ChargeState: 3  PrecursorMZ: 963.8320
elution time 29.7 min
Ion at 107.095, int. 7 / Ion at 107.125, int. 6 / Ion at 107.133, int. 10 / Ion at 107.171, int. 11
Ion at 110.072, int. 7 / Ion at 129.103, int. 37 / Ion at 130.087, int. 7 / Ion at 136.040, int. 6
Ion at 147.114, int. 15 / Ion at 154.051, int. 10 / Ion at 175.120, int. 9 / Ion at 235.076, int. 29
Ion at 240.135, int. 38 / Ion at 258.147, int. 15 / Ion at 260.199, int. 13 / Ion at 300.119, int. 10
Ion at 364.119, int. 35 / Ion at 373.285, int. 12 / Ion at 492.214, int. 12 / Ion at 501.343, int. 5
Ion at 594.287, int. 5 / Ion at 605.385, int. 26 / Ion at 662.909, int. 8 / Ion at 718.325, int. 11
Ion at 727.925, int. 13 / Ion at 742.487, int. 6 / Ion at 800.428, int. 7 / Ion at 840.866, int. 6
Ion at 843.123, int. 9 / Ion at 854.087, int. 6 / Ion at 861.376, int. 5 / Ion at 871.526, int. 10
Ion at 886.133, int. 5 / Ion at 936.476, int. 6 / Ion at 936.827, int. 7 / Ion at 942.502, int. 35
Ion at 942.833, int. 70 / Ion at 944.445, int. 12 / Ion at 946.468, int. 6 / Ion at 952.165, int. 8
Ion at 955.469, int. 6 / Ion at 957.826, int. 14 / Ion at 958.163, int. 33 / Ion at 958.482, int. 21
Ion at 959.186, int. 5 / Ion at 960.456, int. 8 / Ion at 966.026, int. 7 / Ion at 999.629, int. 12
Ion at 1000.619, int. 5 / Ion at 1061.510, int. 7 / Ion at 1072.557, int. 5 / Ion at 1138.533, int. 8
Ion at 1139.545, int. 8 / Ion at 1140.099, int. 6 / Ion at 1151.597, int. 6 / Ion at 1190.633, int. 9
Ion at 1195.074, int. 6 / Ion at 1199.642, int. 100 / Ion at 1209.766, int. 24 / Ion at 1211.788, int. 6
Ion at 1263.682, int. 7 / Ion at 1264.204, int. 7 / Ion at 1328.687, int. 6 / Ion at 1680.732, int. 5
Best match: SM(+15.99)EKPGTNVTGTTDMNPIKEQLQLLK
Certainty: confident, 99%
Modifications: oxidation on M2; Theoretical neutral mass: 2888.4623 Da; Error: +4.1 ppm; Matched intensity: 73%; Bonds covered: 16 of 25; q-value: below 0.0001; Protein: Putative ABC transport system substrate-binding protein (SAMN02745219_02680, A0A1M6JRJ3); Residues whose order the peaks leave open: S1-M2, P5-N8, G11-D14, M15-N16, P17-I18
Fragment assignments:
Ion at 107.095, int. 7 (unknown) / Ion at 107.125, int. 6 (unknown) / Ion at 107.133, int. 10 (unknown) / Ion at 107.171, int. 11 (unknown)
Ion at 110.072, int. 7 (unknown) / Ion at 129.103, int. 37 (y1-H2O) / Ion at 130.087, int. 7 (y1-NH3) / Ion at 136.040, int. 6 (unknown)
Ion at 147.114, int. 15 (y1) / Ion at 154.051, int. 10 (unknown) / Ion at 175.120, int. 9 (unknown) / Ion at 235.076, int. 29 (b2)
Ion at 240.135, int. 38 (int. EK-H2O) / Ion at 258.147, int. 15 (int. EK) / Ion at 260.199, int. 13 (y2) / Ion at 300.119, int. 10 (b3-CH4SO)
Ion at 364.119, int. 35 (b3) / Ion at 373.285, int. 12 (y3) / Ion at 492.214, int. 12 (b4) / Ion at 501.343, int. 5 (y4)
Ion at 594.287, int. 5 (unknown) / Ion at 605.385, int. 26 (y10++) / Ion at 662.909, int. 8 (unknown) / Ion at 718.325, int. 11 (b14++)
Ion at 727.925, int. 13 (y12++) / Ion at 742.487, int. 6 (y6) / Ion at 800.428, int. 7 (unknown) / Ion at 840.866, int. 6 (b16++)
Ion at 843.123, int. 9 (unknown) / Ion at 854.087, int. 6 (unknown) / Ion at 861.376, int. 5 (b8) / Ion at 871.526, int. 10 (y7)
Ion at 886.133, int. 5 (unknown) / Ion at 936.476, int. 6 (unknown) / Ion at 936.827, int. 7 (unknown) / Ion at 942.502, int. 35 (precursor-CH4SO+++)
Ion at 942.833, int. 70 (precursor-CH4SO+++ isotope) / Ion at 944.445, int. 12 (unknown) / Ion at 946.468, int. 6 (unknown) / Ion at 952.165, int. 8 (unknown)
Ion at 955.469, int. 6 (unknown) / Ion at 957.826, int. 14 (precursor-H2O+++) / Ion at 958.163, int. 33 (precursor-NH3+++) / Ion at 958.482, int. 21 (unknown)
Ion at 959.186, int. 5 (unknown) / Ion at 960.456, int. 8 (b9) / Ion at 966.026, int. 7 (unknown) / Ion at 999.629, int. 12 (y8)
Ion at 1000.619, int. 5 (unknown) / Ion at 1061.510, int. 7 (b10) / Ion at 1072.557, int. 5 (unknown) / Ion at 1138.533, int. 8 (b21++)
Ion at 1139.545, int. 8 (unknown) / Ion at 1140.099, int. 6 (unknown) / Ion at 1151.597, int. 6 (unknown) / Ion at 1190.633, int. 9 (y22-H2O++)
Ion at 1195.074, int. 6 (b22++) / Ion at 1199.642, int. 100 (y22++) / Ion at 1209.766, int. 24 (y10) / Ion at 1211.788, int. 6 (unknown)
Ion at 1263.682, int. 7 (y23++) / Ion at 1264.204, int. 7 (unknown) / Ion at 1328.687, int. 6 (unknown) / Ion at 1680.732, int. 5 (b16)

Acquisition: The sample was prepared from Desulfofundulus sp. TPOSR. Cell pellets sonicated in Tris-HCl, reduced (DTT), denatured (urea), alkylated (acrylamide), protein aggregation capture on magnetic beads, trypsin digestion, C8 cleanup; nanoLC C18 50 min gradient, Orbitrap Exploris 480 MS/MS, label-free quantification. Sample conditions: strain: TPOSR (DSM 110707); genome: GCF_011393055.1; material: cells; treatment: lactate (20 mM) as electron donor; time: mid-exponential phase. The proteins underwent trypsin digestion. MS/MS on Orbitrap Exploris 480, fragmentation by HCD.